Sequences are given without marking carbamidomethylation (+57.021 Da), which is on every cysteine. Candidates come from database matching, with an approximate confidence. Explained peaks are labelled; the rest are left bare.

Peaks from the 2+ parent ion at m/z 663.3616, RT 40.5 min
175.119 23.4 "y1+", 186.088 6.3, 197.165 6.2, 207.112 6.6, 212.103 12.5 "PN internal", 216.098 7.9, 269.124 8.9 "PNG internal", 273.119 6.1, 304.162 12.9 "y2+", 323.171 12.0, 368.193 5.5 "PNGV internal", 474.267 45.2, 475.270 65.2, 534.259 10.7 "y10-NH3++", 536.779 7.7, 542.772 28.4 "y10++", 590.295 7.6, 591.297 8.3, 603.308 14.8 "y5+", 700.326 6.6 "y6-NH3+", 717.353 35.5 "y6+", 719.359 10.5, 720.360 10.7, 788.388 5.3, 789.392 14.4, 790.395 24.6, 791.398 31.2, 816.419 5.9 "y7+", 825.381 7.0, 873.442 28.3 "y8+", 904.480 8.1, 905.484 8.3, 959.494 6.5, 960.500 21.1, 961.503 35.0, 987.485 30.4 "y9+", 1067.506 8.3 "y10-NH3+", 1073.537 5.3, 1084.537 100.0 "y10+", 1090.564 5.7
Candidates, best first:
1. KIPNGVNGIEER	99%
Mods: none
Calculated mass: 1324.7099 Da
Explained intensity: 47%
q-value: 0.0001
Neutral mass: 1324.709 Da

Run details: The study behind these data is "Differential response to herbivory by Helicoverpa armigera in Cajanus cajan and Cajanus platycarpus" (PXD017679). Taxonomy: Cajanus cajan. Sample conditions: material: leaf. The peptides result from digestion with trypsin. The measurements were made on Q Exactive HF.